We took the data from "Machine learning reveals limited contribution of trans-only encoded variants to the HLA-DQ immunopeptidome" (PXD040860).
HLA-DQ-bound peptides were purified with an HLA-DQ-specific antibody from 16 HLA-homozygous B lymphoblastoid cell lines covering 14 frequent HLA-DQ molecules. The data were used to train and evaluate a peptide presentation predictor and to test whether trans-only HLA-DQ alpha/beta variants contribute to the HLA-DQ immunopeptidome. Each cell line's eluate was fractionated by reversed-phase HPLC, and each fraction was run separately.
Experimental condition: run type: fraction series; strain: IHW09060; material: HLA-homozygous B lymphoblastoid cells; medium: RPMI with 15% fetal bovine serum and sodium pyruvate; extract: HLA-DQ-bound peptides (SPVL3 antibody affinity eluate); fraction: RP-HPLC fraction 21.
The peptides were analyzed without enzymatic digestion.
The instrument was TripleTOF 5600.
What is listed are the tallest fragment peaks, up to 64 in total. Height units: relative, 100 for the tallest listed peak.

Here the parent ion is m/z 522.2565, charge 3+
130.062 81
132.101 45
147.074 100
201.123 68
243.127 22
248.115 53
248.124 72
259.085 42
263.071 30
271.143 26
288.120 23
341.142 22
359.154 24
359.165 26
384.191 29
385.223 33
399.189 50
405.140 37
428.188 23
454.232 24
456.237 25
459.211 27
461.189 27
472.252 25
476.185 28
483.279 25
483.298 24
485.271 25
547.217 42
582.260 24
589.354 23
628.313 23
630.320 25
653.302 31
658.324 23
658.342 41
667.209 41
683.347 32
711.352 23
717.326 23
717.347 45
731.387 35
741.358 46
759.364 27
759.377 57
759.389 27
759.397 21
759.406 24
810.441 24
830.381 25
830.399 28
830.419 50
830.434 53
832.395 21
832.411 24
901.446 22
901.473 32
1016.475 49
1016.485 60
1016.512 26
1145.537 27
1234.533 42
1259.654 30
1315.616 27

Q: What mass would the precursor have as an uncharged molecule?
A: Mass (neutral) 1563.748 Da, computed as (m/z − 1.00728) × 3.

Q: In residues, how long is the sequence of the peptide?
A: The peptide is 14 residues long.

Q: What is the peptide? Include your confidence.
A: DLRSWTAADM[Oxidation]AAQI
Confidence in the match: confident, 99%

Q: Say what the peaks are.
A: {"132.101": "y1", "385.223": "b3", "472.252": "b4", "658.324": "b5", "759.377": "b6", "830.419": "b7", "901.446": "b8", "1016.475": "b9", "582.260": "b10++", "1234.533": "b11", "653.302": "b12++", "717.326": "b13++", "243.127": "y2-NH3", "485.271": "y5-CH4SO", "454.232": "b4-H2O", "741.358": "b6-H2O", "1145.537": "b10-H2O", "201.123": "a2", "731.387": "a6", "271.143": "internal-AAQ", "359.154": "internal-TAAD", "359.165": "internal-WTA", "405.140": "internal-AADM[Oxidation]"}

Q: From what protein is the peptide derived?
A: HLA class I histocompatibility antigen, A alpha chain (HLA-A, P04439), residues 153 to 166 (not unique: other genes encoding it, 1).